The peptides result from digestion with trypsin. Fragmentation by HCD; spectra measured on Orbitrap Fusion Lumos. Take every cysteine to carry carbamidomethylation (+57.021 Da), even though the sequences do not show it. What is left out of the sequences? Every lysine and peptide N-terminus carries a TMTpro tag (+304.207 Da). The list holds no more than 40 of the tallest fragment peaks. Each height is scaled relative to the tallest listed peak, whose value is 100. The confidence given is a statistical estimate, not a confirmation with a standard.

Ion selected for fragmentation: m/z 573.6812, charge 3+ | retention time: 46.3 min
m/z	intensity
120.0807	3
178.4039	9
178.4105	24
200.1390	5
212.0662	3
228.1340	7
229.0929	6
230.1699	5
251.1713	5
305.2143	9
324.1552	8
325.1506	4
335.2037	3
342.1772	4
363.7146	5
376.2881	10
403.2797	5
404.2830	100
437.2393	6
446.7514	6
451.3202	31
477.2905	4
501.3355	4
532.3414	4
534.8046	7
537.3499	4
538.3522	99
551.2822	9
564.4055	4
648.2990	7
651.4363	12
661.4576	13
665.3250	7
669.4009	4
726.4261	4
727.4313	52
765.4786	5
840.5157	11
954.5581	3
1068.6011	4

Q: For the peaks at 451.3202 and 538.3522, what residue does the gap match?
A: gap=87.0320; residue=serine (S); residue mass=87.0320

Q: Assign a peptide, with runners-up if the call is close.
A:
#1 VPPELNNISK	99%

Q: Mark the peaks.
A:
* 200.14 = LN-CO internal
* 228.13 = LN internal
* 229.09 = NN internal
* 305.21 = intact tag
* 324.16 = PPE internal
* 342.18 = LNN internal
* 376.29 = a1
* 404.28 = b1
* 437.24 = PPEL internal
* 451.32 = y1
* 501.34 = b2
* 538.35 = y2
* 551.28 = PPELN internal
* 651.44 = y3
* 665.33 = PPELNN internal
* 727.43 = b4
* 765.48 = y4
* 840.52 = b5
* 954.56 = b6
* 1068.60 = b7

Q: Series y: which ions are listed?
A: y1, y2, y3 and y4.

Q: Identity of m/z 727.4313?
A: mz=727.4313; ion=b4; description=the first 4 residues (VPPE), charge 1+